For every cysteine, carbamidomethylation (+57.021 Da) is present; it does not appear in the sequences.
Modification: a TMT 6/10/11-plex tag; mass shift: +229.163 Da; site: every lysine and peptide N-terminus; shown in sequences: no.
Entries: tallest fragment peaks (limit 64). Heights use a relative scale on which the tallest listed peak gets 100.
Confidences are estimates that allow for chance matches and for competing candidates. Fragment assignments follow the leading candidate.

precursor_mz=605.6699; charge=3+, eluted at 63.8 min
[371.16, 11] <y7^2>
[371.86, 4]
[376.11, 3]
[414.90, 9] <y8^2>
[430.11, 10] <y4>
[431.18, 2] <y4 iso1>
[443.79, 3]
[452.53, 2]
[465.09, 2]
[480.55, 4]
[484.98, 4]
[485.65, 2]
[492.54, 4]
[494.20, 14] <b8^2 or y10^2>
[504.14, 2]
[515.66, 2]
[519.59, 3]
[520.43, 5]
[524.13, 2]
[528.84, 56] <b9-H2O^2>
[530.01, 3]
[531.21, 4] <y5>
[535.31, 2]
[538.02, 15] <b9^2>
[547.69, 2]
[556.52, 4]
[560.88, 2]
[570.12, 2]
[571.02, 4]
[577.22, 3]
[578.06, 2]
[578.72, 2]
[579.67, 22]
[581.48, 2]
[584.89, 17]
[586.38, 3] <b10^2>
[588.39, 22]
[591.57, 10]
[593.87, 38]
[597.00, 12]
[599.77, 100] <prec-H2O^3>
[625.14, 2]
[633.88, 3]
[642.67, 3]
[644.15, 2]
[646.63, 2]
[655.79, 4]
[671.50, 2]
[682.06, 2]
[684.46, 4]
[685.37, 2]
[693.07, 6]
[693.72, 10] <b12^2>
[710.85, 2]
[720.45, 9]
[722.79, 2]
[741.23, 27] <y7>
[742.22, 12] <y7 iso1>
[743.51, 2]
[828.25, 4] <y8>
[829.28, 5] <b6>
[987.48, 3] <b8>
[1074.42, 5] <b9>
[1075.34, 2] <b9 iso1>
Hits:
  AIPNGFGTSPLTPSAR	high
Precursor mass error: -0.6 ppm; Bond coverage: 6 of 15; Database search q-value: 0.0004; From protein: Nuclear distribution protein nudE-like 1 (Ndel1, Q9ERR1); Protein positions: 234-249; Precursor neutral mass: 1813.988 Da; Order not fixed by the main ion series: A1-F6, G7-T8, P13-R16

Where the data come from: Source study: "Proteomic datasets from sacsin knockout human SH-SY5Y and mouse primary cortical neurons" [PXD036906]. The sample comes from Mus musculus. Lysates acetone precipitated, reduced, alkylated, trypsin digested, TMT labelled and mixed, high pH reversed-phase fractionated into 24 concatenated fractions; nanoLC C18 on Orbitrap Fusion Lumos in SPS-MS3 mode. Enzyme: trypsin. Fragmented using CID. Low-resolution MS/MS; allow 0.5 m/z on fragment masses.